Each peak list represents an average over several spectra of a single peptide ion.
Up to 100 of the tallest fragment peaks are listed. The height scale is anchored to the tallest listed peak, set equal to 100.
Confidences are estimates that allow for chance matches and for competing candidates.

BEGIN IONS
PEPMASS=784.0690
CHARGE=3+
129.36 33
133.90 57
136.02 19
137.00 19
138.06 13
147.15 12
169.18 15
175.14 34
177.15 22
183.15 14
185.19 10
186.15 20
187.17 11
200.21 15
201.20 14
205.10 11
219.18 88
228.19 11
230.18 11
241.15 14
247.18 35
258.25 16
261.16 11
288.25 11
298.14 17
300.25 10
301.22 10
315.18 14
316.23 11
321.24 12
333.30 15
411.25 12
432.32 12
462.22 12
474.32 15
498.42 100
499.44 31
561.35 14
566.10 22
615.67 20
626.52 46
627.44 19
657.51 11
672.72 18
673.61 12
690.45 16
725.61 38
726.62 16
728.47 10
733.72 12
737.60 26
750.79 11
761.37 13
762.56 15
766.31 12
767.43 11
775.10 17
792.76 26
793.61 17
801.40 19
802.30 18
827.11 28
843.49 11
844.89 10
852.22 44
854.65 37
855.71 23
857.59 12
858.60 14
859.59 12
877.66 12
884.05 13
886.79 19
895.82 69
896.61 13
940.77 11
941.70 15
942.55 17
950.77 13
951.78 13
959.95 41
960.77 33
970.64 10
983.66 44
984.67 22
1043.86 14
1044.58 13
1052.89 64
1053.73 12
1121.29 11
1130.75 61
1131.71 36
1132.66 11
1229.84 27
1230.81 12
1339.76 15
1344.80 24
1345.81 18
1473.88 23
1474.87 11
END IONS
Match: VFGQESTQEDVFEEVKPILR
How sure: 0.99
Chemical formula: C105H164N26O35
Monoisotopic mass: 2349.1852 Da
Order not fixed by the main ion series: V1-F2, G3-Q4, T7-Q8, P17-I18
Identified fragments: y1 175.14, y2 288.25, y4 498.42, y5 626.52, y6 725.61, y7 854.65, y8 983.66, y9 1130.75, y9^2 566.10, y10 1229.84, y10^2 615.67, y11 1344.80, y12 1473.88, y12^2 737.60, y14^2 852.22, y15^2 895.82, y16^2 959.95, y18^2 1052.89, b2 247.18, b4 432.32, b5 561.35, a2 219.18, y4 iso1 499.44, y5 iso1 627.44, y6 iso1 726.62, y7 iso1 855.71, y8 iso1 984.67, y9 iso1 1131.71, y10 iso1 1230.81, y11 iso1 1345.81, y12 iso1 1474.87

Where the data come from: Organism: Zea mays. Fragmentation was done with HCD. Fragment m/z values are accurate only to about 0.5.